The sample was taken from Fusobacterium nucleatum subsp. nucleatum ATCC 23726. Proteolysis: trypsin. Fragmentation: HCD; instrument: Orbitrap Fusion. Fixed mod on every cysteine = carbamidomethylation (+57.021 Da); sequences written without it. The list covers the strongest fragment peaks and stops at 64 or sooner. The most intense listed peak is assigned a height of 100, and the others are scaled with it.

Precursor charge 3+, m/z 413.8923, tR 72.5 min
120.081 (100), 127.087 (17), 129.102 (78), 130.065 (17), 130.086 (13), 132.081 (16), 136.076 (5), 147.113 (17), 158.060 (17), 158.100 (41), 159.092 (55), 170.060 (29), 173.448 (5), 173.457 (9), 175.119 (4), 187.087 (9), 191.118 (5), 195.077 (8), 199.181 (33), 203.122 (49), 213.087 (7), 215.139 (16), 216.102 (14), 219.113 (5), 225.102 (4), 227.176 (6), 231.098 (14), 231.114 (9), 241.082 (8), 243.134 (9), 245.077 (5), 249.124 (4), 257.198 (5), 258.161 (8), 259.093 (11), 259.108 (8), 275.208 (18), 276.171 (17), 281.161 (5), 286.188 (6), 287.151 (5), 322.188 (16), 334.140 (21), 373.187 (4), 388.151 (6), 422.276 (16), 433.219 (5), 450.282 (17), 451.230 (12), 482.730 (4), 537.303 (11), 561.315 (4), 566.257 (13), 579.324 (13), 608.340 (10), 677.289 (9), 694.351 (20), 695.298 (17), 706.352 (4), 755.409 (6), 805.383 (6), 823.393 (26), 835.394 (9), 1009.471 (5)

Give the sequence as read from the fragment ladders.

Given a precursor m/z of 413.8923 and a charge of 3+, the neutral mass equals 1238.655 Da.

y-ion series, C-terminus onward, starting at 19.018 (water plus a proton):
y1 147.113: +128.095 = K
y2 275.208: +128.095 = K
y3 422.276: +147.068 = F
y4 537.303: +115.027 = D
y5 608.340: +71.037 = A
y6 755.409: +147.069 = F
Last y -> MH+ (whole peptide): 484.25 = an unread stretch

Reading, N- to C-terminus: <gap 484.25>FADFKK (unresolved stretches are given as masses).

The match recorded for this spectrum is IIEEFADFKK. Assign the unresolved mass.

IIEE weighs 484.253, for the gap of 484.25.
The whole peptide comes to 1238.655 Da, against 1238.655 measured.

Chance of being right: 99%
Identified fragments:
immonium F: 120.081
y1-H2O: 129.102
y1-NH3: 130.086
y1: 147.113
a2: 199.181
b2: 227.176
y2-H2O: 257.198
y2: 275.208
int(FAD): 334.140
y3: 422.276
y4: 537.303
y5: 608.340
y6: 755.409
Probably mixed in: MVWEDEFRK, 3+, precursor 413.87. Ions: y3 450.282, y4 579.324, y5 694.351, y6 823.393, y7 1009.471